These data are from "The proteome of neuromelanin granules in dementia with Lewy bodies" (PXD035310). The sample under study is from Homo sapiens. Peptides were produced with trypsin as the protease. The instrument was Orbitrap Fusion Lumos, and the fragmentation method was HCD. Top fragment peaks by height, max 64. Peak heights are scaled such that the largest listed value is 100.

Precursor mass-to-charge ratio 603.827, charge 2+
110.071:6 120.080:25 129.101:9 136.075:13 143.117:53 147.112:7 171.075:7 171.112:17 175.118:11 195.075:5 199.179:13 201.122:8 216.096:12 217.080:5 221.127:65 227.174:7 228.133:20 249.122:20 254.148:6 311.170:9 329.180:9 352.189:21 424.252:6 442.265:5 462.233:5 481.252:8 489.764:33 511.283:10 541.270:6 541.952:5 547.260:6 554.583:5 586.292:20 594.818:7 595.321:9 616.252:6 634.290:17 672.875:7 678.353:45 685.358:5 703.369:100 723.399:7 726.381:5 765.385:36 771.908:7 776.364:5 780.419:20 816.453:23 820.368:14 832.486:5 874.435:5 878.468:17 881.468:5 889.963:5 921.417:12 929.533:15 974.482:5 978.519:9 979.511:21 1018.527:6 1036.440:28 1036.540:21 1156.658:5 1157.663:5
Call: [+57.0215]-LGTLSPAFSTR
Estimated confidence: 80%
Observed mass: 1205.639 Da
Ion assignments: 120.080 Imm-F; 143.117 a1; 171.112 b1; 175.118 y1; 228.133 b2; 311.170 b3-H2O; 329.180 b3; 424.252 b4-H2O; 442.265 b4; 481.252 y9-H2O++; 511.283 b5-H2O; 594.818 parent-H2O++; 595.321 parent-H2O++ isotope; 678.353 y6; 765.385 y7; 878.468 y8; 979.511 y9; 1018.527 y10-H2O; 1036.540 y10